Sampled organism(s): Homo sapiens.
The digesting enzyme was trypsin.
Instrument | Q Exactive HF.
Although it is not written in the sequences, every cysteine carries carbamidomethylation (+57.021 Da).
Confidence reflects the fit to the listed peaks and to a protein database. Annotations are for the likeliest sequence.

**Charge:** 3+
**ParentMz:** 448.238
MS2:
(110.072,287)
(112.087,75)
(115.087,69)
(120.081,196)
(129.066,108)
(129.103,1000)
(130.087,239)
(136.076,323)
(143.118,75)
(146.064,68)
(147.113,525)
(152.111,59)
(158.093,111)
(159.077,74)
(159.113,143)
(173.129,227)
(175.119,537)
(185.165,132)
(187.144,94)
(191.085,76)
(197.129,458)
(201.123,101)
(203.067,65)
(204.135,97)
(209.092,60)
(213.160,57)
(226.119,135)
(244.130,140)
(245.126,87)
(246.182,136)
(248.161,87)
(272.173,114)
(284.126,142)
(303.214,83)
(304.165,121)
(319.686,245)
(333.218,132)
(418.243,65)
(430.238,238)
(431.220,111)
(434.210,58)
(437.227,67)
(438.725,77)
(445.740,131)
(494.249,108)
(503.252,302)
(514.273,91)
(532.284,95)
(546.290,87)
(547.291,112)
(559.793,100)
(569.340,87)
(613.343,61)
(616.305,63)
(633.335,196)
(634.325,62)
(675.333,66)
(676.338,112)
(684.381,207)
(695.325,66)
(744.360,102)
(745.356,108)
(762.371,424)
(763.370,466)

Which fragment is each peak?
147.113 -> y1, 303.214 -> y2, 152.111 -> y2^2, 418.243 -> y3, 532.284 -> y4, 633.335 -> y5, 762.371 -> y6, 445.740 -> y7^2, 503.252 -> y8^2, 559.793 -> y9^2, 129.103 -> y1-H2O, 130.087 -> y1-NH3, 514.273 -> y4-H2O, 616.305 -> y5-NH3, 744.360 -> y6-H2O, 745.356 -> y6-NH3, 437.227 -> y7-NH3^2, 494.249 -> y8-H2O^2, 197.129 -> a2, 112.087 -> imm(R-NH3)

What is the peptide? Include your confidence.
1. (-17.03)-QLIDKETNDRK [very strong]

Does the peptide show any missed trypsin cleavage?
n = 2; after K5 and R10.

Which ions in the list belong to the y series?
y1, y2, y3, y4, y5, y6, y7, y8 and y9.